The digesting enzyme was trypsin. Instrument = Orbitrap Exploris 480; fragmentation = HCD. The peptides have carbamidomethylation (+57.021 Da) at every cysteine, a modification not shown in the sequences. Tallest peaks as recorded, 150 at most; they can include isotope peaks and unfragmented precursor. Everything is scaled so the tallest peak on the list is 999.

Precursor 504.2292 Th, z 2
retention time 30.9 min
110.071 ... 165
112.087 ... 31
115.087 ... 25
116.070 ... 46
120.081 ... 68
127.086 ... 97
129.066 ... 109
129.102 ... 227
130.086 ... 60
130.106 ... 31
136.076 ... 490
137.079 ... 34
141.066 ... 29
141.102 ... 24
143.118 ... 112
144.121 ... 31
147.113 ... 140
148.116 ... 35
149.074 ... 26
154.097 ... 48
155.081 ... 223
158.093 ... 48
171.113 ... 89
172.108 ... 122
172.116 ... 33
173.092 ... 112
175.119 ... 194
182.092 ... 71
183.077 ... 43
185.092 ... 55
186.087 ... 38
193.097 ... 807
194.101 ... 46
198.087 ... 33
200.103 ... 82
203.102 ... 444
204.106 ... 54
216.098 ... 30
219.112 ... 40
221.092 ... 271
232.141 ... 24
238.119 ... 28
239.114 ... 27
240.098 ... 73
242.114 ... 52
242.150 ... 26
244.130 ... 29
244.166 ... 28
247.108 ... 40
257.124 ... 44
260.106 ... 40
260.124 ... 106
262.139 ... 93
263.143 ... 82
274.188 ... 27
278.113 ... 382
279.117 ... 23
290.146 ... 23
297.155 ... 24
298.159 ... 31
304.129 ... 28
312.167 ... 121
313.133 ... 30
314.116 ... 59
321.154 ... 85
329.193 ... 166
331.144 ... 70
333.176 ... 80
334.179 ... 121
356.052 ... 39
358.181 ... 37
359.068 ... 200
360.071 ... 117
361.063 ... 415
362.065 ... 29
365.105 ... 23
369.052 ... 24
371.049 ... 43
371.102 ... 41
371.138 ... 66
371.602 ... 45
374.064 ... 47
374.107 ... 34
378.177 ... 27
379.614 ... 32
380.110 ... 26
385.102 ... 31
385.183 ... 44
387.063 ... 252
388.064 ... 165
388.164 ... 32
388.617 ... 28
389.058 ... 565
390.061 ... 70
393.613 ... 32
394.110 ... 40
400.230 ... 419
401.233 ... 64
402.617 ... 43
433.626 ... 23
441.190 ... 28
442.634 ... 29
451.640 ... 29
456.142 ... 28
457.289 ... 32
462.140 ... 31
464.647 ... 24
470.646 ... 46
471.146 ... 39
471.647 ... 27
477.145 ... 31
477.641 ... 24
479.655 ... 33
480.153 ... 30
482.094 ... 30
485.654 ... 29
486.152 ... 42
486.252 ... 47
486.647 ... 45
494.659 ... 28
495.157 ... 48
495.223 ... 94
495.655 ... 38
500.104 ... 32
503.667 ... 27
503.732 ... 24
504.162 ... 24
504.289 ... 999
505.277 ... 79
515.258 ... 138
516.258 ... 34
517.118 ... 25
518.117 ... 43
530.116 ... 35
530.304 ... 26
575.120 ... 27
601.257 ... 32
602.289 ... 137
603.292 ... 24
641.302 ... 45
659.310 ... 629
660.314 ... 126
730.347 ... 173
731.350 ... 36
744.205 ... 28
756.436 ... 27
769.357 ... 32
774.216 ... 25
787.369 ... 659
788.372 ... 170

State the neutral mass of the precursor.
It is 1006.444 Da, since (m/z − 1.00728) × 2 gives that value.

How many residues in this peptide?
Peptide length = 11 residues.

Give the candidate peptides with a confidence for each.
GYGAGSDAPGR - high

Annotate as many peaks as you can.
193.097 -> a2 | 787.369 -> y9 | 659.310 -> y7 | 136.076 -> Imm-Y | 400.230 -> y4 | 278.113 -> b3 | 221.092 -> b2 | 155.081 -> internal-PG | 175.119 -> y1 | 730.347 -> y8 | 788.372 -> y9 13C | 329.193 -> y3 | 515.258 -> y5 | 602.289 -> y6 | 660.314 -> y7 13C | 312.167 -> y3-NH3 | 129.066 -> internal-GA | 127.086 -> internal-PG-CO | 495.223 -> precursor-H2O²⁺ | 321.154 -> y7-H2O²⁺ | 331.144 -> b4-H2O | 401.233 -> y4 13C | 158.093 -> y1-NH3 | 194.101 -> a2 13C | 641.302 -> y7-H2O | 385.183 -> y9-H2O²⁺ | 260.106 -> b3-H2O | 186.087 -> internal-GAG | 731.350 -> y8 13C | 137.079 -> Imm-Y 13C | 516.258 -> y5 13C | 198.087 -> internal-AGS-H2O | 769.357 -> y9-H2O | 388.164 -> b5-H2O | 112.087 -> Imm-R-NH3 | 216.098 -> internal-AGS | 232.141 -> y2 | 603.292 -> y6 13C | 279.117 -> b3 13C